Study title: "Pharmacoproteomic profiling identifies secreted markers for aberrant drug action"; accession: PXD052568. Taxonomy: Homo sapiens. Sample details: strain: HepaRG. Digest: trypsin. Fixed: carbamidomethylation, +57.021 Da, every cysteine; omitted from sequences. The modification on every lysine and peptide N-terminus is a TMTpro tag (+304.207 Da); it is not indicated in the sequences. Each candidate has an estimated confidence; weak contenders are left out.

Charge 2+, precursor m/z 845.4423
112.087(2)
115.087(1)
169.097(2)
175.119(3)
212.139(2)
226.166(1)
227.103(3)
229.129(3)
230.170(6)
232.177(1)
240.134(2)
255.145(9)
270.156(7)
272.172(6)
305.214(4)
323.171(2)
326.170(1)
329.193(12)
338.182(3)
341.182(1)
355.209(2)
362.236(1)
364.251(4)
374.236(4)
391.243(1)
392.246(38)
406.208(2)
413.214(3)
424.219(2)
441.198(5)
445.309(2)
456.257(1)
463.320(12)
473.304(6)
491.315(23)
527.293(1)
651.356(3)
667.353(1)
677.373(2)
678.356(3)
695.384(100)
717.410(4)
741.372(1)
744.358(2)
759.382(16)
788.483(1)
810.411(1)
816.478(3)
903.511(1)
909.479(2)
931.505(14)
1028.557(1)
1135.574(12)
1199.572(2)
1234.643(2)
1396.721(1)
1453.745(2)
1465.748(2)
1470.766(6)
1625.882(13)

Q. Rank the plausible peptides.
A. SVPEVDPAATM(ox)PR - 0.99

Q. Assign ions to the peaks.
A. 695.384 [y(7)-CH4SO], 392.246 [b(1)], 491.315 [b(2)], 759.382 [y(7)], 931.505 [b(6)], 1135.574 [y(11)-CH4SO], 463.320 [a(2)], 255.145 [y(2)-NH3], 272.172 [y(2)], 473.304 [b(2)-H2O], 441.198 [internal PEVD], 305.214 [intact tag], 717.410 [b(4)], 364.251 [a(1)], 816.478 [b(5)], 175.119 [y(1)], 909.479 [y(9)-CH4SO], 240.134 [internal PAA], 1234.643 [y(12)-CH4SO], 1199.572 [y(11)], 355.209 [y(3)-CH4SO], 112.087 [immonium R-NH3], 326.170 [internal VPE], 341.182 [internal PAAT], 810.411 [y(8)-CH4SO], 741.372 [y(7)-H2O], 456.257 [y(4)-CH4SO], 788.483 [a(5)], 1028.557 [b(7)], 527.293 [y(5)-CH4SO], 903.511 [a(6)]

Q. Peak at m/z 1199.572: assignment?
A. m/z 1199.572 is assigned as y(11), that is, the last 11 residues (PEVDPAATMPR), charge 1+.

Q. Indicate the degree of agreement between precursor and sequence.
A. Compared with the calculated m/z (845.4437), the error amounts to -1.6 ppm.